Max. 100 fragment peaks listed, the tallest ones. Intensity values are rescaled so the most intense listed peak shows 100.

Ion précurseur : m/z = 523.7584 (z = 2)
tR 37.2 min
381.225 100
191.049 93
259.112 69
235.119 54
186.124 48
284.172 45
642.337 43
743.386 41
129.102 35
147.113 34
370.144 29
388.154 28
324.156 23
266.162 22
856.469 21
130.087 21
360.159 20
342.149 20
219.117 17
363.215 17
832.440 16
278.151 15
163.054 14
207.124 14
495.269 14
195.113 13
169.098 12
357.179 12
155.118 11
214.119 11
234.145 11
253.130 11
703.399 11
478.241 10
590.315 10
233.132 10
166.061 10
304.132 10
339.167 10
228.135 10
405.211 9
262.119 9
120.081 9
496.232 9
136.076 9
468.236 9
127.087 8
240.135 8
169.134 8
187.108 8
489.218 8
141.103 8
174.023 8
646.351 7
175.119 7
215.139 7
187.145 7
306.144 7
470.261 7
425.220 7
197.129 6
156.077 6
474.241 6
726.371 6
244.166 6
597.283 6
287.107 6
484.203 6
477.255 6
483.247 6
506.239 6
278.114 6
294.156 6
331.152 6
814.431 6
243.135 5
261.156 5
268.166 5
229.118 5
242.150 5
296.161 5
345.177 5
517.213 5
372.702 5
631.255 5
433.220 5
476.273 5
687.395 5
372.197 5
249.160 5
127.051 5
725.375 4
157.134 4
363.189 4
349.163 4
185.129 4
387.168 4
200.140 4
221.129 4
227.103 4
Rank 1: [+43.0058]-M[+15.9949]LTFNPHK [near certain]
Mods: carbamylation on the N-terminus and oxidation on M1; Monoisotopic mass: 1045.5015 Da; Error: +0.7 ppm; Matched intensity: 41%; Bond coverage: 7 of 7; Measured neutral mass: 1045.502 Da
What each peak is:
ion	m/z
y3	381.225
b1	191.049
y2	284.172
y5	642.337
y6	743.386
y1-H2O	129.102
y1	147.113
y2-H2O	266.162
y7	856.469
y1-NH3	130.087
y3-H2O	363.215
a1	163.054
y4	495.269
y4-NH3	478.241
b2	304.132
immonium F	120.081
int FNPH	496.232
b2-CH4SO	240.135
y4-H2O	477.255
y6^2	372.197
y6-H2O	725.375
y6-H2O^2	363.189
int NPH	349.163
b3-H2O	387.168

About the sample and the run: Taxonomy: Homo sapiens. Recorded for this sample: clinical group: histologically normal; time: adult; material: monocytes; extract: basic reversed-phase peptide fractionation; method: basic reversed-phase fractionation, LTQ Orbitrap Elite; fraction: 22. The method of fragmentation was HCD.